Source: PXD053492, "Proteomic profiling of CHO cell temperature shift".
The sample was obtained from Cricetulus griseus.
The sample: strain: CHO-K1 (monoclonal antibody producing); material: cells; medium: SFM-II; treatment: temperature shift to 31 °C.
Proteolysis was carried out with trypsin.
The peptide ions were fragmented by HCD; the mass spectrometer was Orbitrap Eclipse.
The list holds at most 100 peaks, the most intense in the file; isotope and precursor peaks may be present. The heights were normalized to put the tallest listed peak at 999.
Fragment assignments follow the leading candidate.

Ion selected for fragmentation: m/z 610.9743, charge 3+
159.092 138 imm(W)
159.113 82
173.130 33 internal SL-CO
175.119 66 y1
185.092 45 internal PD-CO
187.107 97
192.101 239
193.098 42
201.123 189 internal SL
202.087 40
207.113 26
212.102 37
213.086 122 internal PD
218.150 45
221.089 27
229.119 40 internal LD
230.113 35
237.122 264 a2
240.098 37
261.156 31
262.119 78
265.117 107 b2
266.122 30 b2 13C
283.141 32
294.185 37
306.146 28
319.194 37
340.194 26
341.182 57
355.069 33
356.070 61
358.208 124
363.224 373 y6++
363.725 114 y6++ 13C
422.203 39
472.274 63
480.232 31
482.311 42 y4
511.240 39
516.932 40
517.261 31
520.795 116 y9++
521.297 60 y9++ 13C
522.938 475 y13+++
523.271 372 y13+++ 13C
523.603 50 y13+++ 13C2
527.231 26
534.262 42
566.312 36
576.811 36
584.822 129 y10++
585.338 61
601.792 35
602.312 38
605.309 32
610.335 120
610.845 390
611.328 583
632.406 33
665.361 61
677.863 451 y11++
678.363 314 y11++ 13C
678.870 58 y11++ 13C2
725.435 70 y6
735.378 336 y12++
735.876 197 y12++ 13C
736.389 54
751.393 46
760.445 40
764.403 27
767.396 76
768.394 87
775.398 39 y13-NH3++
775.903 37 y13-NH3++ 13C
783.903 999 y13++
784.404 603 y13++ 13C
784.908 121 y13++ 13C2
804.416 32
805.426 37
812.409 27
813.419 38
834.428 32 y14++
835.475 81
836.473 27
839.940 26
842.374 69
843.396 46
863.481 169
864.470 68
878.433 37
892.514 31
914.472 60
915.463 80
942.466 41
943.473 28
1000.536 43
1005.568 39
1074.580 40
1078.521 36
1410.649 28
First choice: YTPDWQSLDSRPLPR (0.99)
Modifications: none
Chemical formula: C82H123N23O25
Theoretical neutral mass: 1829.9060 Da
Precursor mass error: -2.7 ppm
Explained intensity: 58%
Bond coverage: 9 of 14
Source protein: Alpha-L-fucosidase (Fuca1, G3HMV7)
Location: 33-47
Protein's organism: Cricetulus griseus
Neutral mass: 1829.901 Da